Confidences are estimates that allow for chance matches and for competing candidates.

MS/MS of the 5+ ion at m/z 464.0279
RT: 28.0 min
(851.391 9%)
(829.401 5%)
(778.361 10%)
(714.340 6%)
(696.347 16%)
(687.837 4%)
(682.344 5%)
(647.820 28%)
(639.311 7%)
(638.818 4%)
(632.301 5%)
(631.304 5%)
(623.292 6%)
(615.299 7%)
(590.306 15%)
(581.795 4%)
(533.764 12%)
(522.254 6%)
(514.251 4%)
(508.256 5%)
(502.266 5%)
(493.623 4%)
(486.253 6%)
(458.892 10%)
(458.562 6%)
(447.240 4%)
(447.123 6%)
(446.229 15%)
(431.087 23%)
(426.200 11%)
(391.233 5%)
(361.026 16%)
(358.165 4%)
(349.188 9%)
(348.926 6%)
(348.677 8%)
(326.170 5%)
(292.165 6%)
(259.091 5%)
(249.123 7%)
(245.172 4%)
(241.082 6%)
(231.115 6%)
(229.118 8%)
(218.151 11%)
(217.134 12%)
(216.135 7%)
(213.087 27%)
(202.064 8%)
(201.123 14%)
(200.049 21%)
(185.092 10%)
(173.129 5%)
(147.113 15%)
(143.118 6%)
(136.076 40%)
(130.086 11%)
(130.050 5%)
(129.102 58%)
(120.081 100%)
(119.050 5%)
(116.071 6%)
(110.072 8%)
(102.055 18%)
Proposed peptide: YKVEEEFPDLSKHNNHMAK
How sure: confident, 99%
Modifications: none | Theoretical neutral mass: 2315.1005 Da | Precursor mass error: +1.1 ppm | Intensity explained: 69% | Bond coverage: 13 of 18 | Measured neutral mass: 2315.103 Da
Assigned peaks:
(851.391 9%) <y7>
(829.401 5%) <?>
(778.361 10%) <b6>
(714.340 6%) <y6>
(696.347 16%) <y12++>
(687.837 4%) <y12-NH3++>
(682.344 5%) <?>
(647.820 28%) <y11++>
(639.311 7%) <y11-NH3++>
(638.818 4%) <y11-H2O++>
(632.301 5%) <?>
(631.304 5%) <b5-H2O>
(623.292 6%) <?>
(615.299 7%) <?>
(590.306 15%) <y10++>
(581.795 4%) <y10-NH3++>
(533.764 12%) <y9++>
(522.254 6%) <?>
(514.251 4%) <?>
(508.256 5%) <?>
(502.266 5%) <b4-H2O>
(493.623 4%) <?>
(486.253 6%) <y4>
(458.892 10%) <?>
(458.562 6%) <?>
(447.240 4%) <?>
(447.123 6%) <?>
(446.229 15%) <?>
(431.087 23%) <?>
(426.200 11%) <y7++>
(391.233 5%) <b3>
(361.026 16%) <?>
(358.165 4%) <?>
(349.188 9%) <y3>
(348.926 6%) <?>
(348.677 8%) <?>
(326.170 5%) <PDL internal>
(292.165 6%) <b2>
(259.091 5%) <EE internal>
(249.123 7%) <?>
(245.172 4%) <?>
(241.082 6%) <EE-H2O internal>
(231.115 6%) <?>
(229.118 8%) <VE internal>
(218.151 11%) <y2>
(217.134 12%) <?>
(216.135 7%) <SK internal>
(213.087 27%) <PD internal>
(202.064 8%) <?>
(201.123 14%) <y2-NH3>
(200.049 21%) <?>
(185.092 10%) <PD-CO internal>
(173.129 5%) <?>
(147.113 15%) <y1>
(143.118 6%) <?>
(136.076 40%) <Y immonium>
(130.086 11%) <y1-NH3>
(130.050 5%) <?>
(129.102 58%) <y1-H2O>
(120.081 100%) <F immonium>
(119.050 5%) <?>
(116.071 6%) <?>
(110.072 8%) <H immonium>
(102.055 18%) <E immonium>

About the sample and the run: The sample is from Siniperca chuatsi. The study profiles the peptidome of Chouguiyu, a traditional fermented mandarin fish, after 0, 4 and 8 days of fermentation, with three samples per time point. It aims to identify ACE inhibitory peptides, their precursor proteins, and the microbes whose proteases may form them. Sample details: material: fermented fish (Chouguiyu); treatment: spontaneous fermentation; time: 8 days fermentation; extract: peptide extract (0.01 M HCl, ethanol deproteinised). Note that the peptides were measured with no protease digestion. Run on Q Exactive HF, fragmented with HCD.